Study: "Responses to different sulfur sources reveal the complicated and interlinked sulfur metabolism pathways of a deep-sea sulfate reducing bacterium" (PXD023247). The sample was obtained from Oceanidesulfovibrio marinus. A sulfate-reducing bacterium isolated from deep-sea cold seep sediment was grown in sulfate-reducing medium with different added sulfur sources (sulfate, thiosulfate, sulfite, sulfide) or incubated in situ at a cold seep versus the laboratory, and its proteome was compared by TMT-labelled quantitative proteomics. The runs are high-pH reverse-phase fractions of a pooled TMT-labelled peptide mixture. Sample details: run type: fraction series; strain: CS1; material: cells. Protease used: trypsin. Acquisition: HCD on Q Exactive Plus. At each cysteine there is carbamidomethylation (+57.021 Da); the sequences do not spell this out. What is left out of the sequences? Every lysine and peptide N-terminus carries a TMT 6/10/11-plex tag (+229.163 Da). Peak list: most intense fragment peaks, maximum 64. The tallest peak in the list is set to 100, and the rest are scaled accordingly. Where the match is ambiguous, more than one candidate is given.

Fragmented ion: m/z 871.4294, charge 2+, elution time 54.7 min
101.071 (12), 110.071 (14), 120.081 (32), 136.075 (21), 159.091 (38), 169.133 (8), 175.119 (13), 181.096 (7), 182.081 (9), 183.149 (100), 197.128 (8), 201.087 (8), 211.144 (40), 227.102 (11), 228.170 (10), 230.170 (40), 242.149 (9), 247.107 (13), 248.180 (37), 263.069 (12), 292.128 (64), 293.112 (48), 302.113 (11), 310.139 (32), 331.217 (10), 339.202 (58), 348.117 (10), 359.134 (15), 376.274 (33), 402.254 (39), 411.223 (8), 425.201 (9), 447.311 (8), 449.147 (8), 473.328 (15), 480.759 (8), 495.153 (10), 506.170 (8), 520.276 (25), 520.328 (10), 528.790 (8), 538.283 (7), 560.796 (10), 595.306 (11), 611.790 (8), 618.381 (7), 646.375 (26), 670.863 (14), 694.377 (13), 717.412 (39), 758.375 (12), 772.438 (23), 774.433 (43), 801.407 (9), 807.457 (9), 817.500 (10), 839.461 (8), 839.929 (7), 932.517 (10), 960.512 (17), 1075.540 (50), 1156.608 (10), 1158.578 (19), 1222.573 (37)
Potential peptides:
1) TAPFAGWDM[Oxidation]PIQY, confident
Modified residues: oxidation on M9
Monoisotopic mass: 1740.8384 Da
Precursor mass error: +3.3 ppm
Backbone bonds with an ion: 10 of 12
Source protein: aminomethyltransferase (gcvT, A0A6P1ZJM9)
Protein's organism: Oceanidesulfovibrio marinus
Observed mass: 1740.844 Da
Fragment matches: 101.071 is imm Q, 120.081 is imm F, 136.075 is imm Y, 159.091 is imm W, 182.081 is y1, 230.170 is tag ion, 292.128 is y2-H2O, 293.112 is y2-NH3, 310.139 is y2, 331.217 is b1, 339.202 is internal PIQ, 359.134 is internal GWD, 402.254 is b2, 449.147 is internal WDM[Oxidation], 506.170 is internal GWDM[Oxidation], 520.276 is y4, 618.381 is a4, 646.375 is b4, 717.412 is b5, 774.433 is b6, 932.517 is a7, 960.512 is b7, 1075.540 is b8, 1158.578 is b9-CH4SO, 1222.573 is b9